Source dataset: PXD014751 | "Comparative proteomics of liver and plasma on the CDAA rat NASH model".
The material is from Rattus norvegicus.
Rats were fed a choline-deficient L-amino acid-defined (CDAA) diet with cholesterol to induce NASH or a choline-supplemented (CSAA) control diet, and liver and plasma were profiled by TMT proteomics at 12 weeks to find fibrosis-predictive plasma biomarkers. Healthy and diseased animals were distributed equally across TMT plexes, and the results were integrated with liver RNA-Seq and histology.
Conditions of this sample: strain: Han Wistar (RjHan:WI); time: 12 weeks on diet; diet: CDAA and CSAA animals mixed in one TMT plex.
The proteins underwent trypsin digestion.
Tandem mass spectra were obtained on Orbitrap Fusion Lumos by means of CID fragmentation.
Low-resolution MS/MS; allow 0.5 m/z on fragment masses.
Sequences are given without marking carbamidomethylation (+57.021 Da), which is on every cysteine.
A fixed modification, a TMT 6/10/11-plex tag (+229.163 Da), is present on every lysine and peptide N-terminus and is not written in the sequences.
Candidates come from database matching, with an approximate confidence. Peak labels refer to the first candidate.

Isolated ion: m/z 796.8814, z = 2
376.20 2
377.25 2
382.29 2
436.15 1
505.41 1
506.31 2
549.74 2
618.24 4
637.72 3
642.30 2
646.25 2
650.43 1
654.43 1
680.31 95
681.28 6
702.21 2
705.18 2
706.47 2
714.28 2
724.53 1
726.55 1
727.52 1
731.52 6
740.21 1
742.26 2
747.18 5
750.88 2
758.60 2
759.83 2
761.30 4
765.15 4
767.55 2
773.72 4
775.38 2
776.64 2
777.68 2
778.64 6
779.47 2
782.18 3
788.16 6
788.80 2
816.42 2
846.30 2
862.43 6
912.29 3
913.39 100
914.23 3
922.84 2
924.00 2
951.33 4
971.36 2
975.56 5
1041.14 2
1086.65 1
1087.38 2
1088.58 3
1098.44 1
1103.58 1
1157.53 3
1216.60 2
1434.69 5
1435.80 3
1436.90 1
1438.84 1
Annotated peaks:
680.31 y_5
1087.38 y_8
506.31 b_2
913.39 b_5
1157.53 b_7
681.28 y_5 isotope
914.23 b_5 isotope
Proposed peptide: FEYEDPFFNR
Posterior probability: 90%
Alternative assignments: none found
PTMs: only the fixed ones
Molecular formula: C73[13C]4H102N15[15N]O21
Calculated mass: 1591.7510 Da
Precursor mass error: -1.7 ppm
Backbone bonds with an ion: 3 of 9
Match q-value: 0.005
Protein's organism: Rattus norvegicus
Order not fixed by the main ion series: F1-E2, Y3-D5, P6-F7, F8-R10